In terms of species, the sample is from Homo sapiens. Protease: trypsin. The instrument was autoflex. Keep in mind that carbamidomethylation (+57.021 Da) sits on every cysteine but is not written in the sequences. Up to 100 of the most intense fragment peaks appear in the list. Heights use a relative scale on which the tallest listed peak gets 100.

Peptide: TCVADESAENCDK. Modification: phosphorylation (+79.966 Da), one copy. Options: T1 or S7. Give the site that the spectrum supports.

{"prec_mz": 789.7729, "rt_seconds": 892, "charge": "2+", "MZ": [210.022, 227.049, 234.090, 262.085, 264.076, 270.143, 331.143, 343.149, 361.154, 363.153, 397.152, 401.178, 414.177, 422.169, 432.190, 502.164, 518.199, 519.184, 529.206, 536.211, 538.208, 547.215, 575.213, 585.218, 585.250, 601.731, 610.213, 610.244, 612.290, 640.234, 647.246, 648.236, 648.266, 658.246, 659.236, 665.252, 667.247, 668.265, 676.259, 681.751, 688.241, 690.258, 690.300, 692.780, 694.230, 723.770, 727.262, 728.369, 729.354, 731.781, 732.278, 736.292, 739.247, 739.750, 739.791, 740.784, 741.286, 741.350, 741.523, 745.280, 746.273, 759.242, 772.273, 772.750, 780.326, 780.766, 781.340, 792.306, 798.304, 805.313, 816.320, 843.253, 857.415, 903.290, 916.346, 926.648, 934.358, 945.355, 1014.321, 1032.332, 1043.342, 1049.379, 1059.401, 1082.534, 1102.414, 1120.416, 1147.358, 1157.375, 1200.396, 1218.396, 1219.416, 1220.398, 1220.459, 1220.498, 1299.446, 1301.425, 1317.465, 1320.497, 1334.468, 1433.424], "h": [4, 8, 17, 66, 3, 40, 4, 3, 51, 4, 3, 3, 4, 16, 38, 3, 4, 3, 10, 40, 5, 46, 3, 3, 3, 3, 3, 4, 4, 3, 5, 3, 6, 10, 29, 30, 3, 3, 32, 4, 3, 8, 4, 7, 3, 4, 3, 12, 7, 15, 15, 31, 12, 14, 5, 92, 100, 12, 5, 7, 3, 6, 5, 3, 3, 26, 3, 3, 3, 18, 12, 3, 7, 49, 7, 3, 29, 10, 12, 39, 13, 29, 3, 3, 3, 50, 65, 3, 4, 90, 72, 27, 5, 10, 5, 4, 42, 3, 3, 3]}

Site = S7; peptide = TCVADES[Phospho]AENCDK. Judged by b2 at 262.085, y9 at 1147.358 and y10 at 1218.396, the fit is to S7 and not to T1.

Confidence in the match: confident, 99%
Annotation:
234.09,a2
262.09,b2
331.14,int CVA
361.15,b3
414.18,b4-H2O
422.17,y3
432.19,b4
518.20,y4-H2O
519.18,y4-NH3
529.21,b5-H2O
536.21,y4
547.22,b5
610.24,y11-H3PO4^2+
647.25,y5-H2O
648.27,a6
658.25,b6-H2O
659.24,y11^2+
665.25,y5
676.26,b6
690.26,y12-H3PO4^2+
736.29,y6
739.25,y12^2+
739.75,y12^2+ 13C
740.78,parent-H3PO4^2+
741.29,parent-H3PO4^2+ 13C
745.28,b7-H3PO4
780.77,parent-H2O^2+
805.31,y7-H3PO4
816.32,b8-H3PO4
843.25,b7
903.29,y7
934.36,y8-H3PO4
945.36,b9-H3PO4
1014.32,y8-H2O
1032.33,y8
1043.34,b9
1049.38,y9-H3PO4
1059.40,b10-H3PO4
1120.42,y10-H3PO4
1147.36,y9
1157.38,b10
1218.40,y10
1299.45,y11-H2O
1317.47,y11
1334.47,b12-H3PO4